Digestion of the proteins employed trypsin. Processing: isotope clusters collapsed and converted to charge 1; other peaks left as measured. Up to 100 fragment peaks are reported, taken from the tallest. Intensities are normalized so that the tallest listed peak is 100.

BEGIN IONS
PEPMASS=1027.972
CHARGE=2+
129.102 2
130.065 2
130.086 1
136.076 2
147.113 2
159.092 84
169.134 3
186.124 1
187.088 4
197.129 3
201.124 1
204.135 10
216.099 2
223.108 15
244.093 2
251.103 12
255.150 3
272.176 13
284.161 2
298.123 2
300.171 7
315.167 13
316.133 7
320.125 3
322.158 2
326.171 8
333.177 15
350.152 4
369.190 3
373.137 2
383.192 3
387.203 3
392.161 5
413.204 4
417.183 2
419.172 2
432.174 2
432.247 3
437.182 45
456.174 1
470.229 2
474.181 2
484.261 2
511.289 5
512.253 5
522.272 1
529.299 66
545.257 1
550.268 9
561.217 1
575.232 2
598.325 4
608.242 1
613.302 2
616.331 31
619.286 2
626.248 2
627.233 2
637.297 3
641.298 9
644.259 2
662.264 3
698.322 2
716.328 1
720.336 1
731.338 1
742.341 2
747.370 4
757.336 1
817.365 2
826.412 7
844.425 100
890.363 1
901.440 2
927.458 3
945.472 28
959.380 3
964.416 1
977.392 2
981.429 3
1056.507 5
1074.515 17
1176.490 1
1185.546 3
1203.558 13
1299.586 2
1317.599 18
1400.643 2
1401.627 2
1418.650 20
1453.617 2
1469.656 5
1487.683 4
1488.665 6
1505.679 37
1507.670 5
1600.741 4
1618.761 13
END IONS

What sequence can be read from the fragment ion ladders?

The precursor's neutral mass is 2053.929 Da, given m/z 1027.972 and charge 2+.

y series, reading in from the C-terminus, initial value water plus a proton (19.018):
y1 147.113: +128.095 = K
y2 204.135: +57.022 = G
y3 333.177: +129.042 = E
y4 432.247: +99.070 = V
y5 529.299: +97.052 = P
y6 616.331: +87.032 = S
y7 747.370: +131.039 = M
y8 844.425: +97.055 = P
y9 945.472: +101.047 = T
y10 1074.515: +129.043 = E
y11 1203.558: +129.043 = E
y12 1317.599: +114.041 = N
y13 1418.650: +101.051 = T
y14 1505.679: +87.029 = S
y15 1618.761: +113.082 = L/I
Remainder from the last y ion to MH+: 436.18 = a gap of unknown composition

b-ion series, N-terminus onward, starting at 1.007 (a proton):
b2 251.103: +250.096 = a gap that could be S + Y
b3 437.182: +186.079 = W
b4 550.268: +113.086 = L/I
b5 637.297: +87.029 = S
b? 981.429: +344.132 = a gap of unknown composition

Sequence with mass gaps: [gap 250.096]WLSTNEETPMSPVEGK. L stands for leucine or isoleucine, which have the same mass.

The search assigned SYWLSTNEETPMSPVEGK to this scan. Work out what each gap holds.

250.096 = SY (calculated 250.095)
Its calculated mass is 2053.930 Da, and the precursor gives 2053.929.

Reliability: almost certain, 99%
Explained peaks:
129.10  y1-H2O
130.09  y1-NH3
136.08  imm(Y)
147.11  y1
159.09  imm(W)
169.13  internal PV-CO
186.12  y2-H2O
197.13  internal PV
201.12  internal LS
204.14  y2
216.10  internal TN
223.11  a2
244.09  internal NE
251.10  b2
272.18  internal WL-CO
284.16  internal SPV
298.12  internal PMS-H2O
300.17  internal WL
315.17  y3-H2O
316.13  internal PMS
322.16  internal YW-CO
326.17  internal PVE
333.18  y3
350.15  internal YW
369.19  internal WLS-H2O
373.14  internal NEE
383.19  internal PVEG
387.20  internal WLS
413.20  internal SPVE
417.18  internal TPMS
419.17  b3-H2O
432.17  internal STNE
432.25  y4
437.18  b3
474.18  internal TNEE
511.29  y5-H2O
512.25  internal PMSPV
522.27  a4
529.30  y5
550.27  b4
598.33  y6-H2O
616.33  y6
619.29  b5-H2O
637.30  b5
641.30  internal PMSPVE
720.34  b6-H2O
747.37  y7
826.41  y8-H2O
844.43  y8
927.46  y9-H2O
945.47  y9
981.43  b8
1056.51  y10-H2O
1074.52  y10
1185.55  y11-H2O
1203.56  y11
1299.59  y12-H2O
1317.60  y12
1400.64  y13-H2O
1401.63  y13-NH3
1418.65  y13
1487.68  y14-H2O
1488.67  y14-NH3
1505.68  y14
1600.74  y15-H2O
1618.76  y15